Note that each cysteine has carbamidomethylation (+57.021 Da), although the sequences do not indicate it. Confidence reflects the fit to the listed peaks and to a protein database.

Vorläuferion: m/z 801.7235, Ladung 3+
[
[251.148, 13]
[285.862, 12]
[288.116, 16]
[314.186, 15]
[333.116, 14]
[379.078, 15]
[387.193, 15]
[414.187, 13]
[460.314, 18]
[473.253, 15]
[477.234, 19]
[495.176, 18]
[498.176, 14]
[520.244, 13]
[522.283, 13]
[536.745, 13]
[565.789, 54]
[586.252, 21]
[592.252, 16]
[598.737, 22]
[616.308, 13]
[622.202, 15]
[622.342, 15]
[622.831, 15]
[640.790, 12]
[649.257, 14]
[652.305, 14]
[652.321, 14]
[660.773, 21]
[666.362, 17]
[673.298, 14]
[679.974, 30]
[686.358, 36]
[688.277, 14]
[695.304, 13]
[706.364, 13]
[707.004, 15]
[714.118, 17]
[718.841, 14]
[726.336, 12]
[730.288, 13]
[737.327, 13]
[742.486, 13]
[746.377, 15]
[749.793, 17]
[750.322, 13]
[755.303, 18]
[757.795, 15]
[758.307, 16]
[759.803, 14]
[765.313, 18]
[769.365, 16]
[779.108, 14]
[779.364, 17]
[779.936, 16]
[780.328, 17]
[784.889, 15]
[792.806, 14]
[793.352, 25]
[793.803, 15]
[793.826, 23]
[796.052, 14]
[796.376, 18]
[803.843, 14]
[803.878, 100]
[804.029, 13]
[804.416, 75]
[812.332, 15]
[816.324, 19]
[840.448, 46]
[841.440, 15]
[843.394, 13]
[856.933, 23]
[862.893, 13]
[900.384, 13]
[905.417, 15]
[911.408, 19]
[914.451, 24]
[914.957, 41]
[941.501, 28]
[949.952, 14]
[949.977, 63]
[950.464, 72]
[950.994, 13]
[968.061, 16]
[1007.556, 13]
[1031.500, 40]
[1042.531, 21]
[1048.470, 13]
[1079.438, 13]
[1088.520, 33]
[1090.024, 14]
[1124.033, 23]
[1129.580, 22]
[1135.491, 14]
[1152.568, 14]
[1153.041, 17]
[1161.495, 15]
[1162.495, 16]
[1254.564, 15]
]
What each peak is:
y4	460.314
y8	840.448
y9 +T	941.501
y10 +T	1042.531
y11 +S	1129.580
y17 2+	856.933
y18 2+ +D	914.451
y19 2+ +A	949.977
y20 2+ +Y	1031.500
y22 2+ +GG	1088.520
y23 2+ +A	1124.033
y24 2+ +G	1152.568
b13	1161.495
b8-H2O	673.298
p-NH3 3+	796.052
y18 2+ isotope	914.957
b13 isotope	1162.495
Putative IDs:
  VGAGGYADNDIGAISTTGHGESILK (confidence 99%)
Modifications: none | Formula: C102H163N29O38 | Mass error: -9.4 ppm | Share of listed intensity explained: 23% | Backbone bonds with an ion: 13 of 24 | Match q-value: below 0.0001 | Order taken from the database: N9-A13, G18-E21, S22-K25

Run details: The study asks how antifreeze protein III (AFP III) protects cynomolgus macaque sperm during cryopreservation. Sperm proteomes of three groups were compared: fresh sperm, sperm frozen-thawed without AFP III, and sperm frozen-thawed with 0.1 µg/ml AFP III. The sample: organism: Macaca fascicularis; material: sperm. Digestion of the proteins employed trypsin. Acquisition was done on timsTOF Pro.